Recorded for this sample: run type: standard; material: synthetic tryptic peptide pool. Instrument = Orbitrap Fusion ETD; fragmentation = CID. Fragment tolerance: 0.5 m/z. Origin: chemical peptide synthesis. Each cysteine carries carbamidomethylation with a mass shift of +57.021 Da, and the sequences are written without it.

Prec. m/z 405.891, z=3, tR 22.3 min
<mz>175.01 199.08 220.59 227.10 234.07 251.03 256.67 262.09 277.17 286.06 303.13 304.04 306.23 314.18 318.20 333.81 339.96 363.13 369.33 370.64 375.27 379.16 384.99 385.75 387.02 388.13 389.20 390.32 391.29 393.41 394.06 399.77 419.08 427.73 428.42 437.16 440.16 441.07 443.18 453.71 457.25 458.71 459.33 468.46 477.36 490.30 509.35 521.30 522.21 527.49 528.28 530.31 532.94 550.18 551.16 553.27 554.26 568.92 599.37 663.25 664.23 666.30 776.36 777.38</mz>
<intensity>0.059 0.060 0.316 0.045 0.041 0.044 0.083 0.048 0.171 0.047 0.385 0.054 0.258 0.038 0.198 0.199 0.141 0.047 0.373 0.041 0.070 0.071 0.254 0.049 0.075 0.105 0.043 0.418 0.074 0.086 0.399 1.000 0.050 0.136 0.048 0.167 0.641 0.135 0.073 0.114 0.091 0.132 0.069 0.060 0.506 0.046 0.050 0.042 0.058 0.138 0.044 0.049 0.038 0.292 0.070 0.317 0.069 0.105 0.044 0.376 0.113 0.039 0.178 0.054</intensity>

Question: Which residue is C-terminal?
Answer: R = arginine.

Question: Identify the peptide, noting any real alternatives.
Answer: (-17.03)-QSTHLILHQR
Match confidence: confident

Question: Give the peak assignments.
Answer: 175.01 = y1, 199.08 = b2, 220.59 = y3^2+, 277.17 = y4^2+, 286.06 = y2-17, 303.13 = y2, 306.23 = y7^3+, 333.81 = y5^2+, 339.96 = y8^3+, 390.32 = y6^2+, 399.77 = prec-18^3+, 419.08 = b4-18, 437.16 = b4, 440.16 = y3, 441.07 = y3 isotope, 457.25 = b8^2+, 458.71 = y7^2+, 509.35 = y8^2+, 521.30 = b9^2+, 550.18 = b5, 551.16 = b5 isotope, 553.27 = y4, 554.26 = y4 isotope, 663.25 = b6, 664.23 = b6 isotope, 666.30 = y5, 776.36 = b7, 777.38 = b7 isotope

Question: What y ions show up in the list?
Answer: y1, y2, y3, y4, y5, y6, y7 and y8.

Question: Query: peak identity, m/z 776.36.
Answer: m/z 776.36 corresponds to b7, i.e. the first 7 residues (QSTHLIL), charge 1+.

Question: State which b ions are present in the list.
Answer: b2, b4, b5, b6, b7, b8 and b9.